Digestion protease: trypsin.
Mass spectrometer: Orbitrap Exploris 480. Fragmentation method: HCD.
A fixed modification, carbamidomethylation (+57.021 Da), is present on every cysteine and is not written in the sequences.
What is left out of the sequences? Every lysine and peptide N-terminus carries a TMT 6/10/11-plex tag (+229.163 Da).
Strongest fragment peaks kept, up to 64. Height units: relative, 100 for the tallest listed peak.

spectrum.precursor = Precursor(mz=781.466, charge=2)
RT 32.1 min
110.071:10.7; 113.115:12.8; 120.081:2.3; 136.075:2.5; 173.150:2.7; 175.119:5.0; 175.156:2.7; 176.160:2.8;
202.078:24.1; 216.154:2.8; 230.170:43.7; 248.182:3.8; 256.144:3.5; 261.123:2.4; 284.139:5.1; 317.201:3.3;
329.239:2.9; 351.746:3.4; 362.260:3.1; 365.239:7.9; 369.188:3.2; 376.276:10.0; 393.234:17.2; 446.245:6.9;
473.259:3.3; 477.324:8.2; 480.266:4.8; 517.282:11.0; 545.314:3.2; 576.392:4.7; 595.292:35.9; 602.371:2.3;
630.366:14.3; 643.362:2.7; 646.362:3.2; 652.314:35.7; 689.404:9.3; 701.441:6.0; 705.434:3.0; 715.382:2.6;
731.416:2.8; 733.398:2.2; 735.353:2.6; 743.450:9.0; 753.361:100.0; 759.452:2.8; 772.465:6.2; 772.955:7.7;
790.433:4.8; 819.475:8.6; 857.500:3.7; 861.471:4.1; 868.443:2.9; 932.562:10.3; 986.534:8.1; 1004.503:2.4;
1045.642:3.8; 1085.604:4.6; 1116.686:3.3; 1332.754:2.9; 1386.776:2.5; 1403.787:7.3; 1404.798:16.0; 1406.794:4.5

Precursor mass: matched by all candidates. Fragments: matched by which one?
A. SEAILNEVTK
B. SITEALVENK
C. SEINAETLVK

Pick A, SEAILNEVTK. How many b and y ions match? 16 for A, 3 for B and 4 for C.

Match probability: 0.99
Annotated peaks: whole tag 230.170; b1+ 317.201; y1+ 376.276; b2+ 446.245; y2+ 477.324; b3+ 517.282; y3+ 576.392; a4+ 602.371; b4+ 630.366; y4+ 705.434; b5+ 743.450; precursor-H2O++ 772.465; precursor-NH3++ 772.955; y5+ 819.475; b6+ 857.500; y6+ 932.562; b7+ 986.534; y7+ 1045.642; b8+ 1085.604; y8+ 1116.686